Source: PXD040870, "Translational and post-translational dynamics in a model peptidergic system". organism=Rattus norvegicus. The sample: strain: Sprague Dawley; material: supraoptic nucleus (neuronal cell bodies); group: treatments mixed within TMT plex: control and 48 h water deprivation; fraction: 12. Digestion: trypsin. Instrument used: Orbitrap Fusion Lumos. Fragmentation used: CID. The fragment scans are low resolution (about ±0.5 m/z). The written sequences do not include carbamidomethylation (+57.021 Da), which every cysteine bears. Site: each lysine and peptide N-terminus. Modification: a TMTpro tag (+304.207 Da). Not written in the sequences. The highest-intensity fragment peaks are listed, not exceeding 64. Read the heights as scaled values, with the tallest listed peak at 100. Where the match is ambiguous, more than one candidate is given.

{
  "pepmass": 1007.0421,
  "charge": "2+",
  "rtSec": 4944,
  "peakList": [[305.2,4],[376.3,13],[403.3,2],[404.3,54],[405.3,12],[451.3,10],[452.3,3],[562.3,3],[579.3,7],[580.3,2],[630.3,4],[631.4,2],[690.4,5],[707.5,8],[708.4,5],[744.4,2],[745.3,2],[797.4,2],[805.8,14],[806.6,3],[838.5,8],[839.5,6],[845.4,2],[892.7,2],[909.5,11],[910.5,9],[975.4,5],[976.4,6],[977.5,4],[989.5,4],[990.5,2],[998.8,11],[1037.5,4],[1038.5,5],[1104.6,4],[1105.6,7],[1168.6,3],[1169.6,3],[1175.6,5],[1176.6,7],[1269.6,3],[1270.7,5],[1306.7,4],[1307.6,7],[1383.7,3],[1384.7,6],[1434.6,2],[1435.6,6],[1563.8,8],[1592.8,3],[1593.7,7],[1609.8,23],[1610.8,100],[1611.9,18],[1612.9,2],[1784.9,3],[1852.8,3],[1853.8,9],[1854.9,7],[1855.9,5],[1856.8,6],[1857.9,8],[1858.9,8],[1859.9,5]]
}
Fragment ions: {"y1 +K": 451.3, "y2 +Q": 579.3, "y3 +Q": 707.5, "y4 +M": 838.5, "y5 +A": 909.5, "y6 +Q": 1037.5, "y7 +M": 1168.6, "y8 +T": 1269.6, "y9 +N": 1383.7, "y11 +PE": 1609.8, "y11²⁺": 805.8, "b1 +V": 404.3, "b3 +PE": 630.3, "b4 +N": 744.4, "b5 +T": 845.4, "b6 +M": 976.4, "b7 +Q": 1104.6, "b8 +A": 1175.6, "b9 +M": 1306.7, "b10 +Q": 1434.6, "y2-NH3": 562.3, "y3-NH3": 690.4, "y11-NH3": 1592.8, "a1": 376.3, "prec-NH3²⁺": 998.8, "b1 13C": 405.3, "y1 13C": 452.3, "y2 13C": 580.3, "b3 13C": 631.4, "b6 13C": 977.5, "y7 13C": 1169.6}
Peptide: VPENTMQAMQQK (almost certain)
Chemical formula: C73[13C]14H147N19[15N]4O26S2
Theoretical neutral mass: 2012.0680 Da
Mass error: +0.8 ppm
Share of listed intensity explained: 46%
Bond coverage: 10 of 11
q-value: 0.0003
Neutral mass: 2012.070 Da
Residues the ladder does not order: P2-E3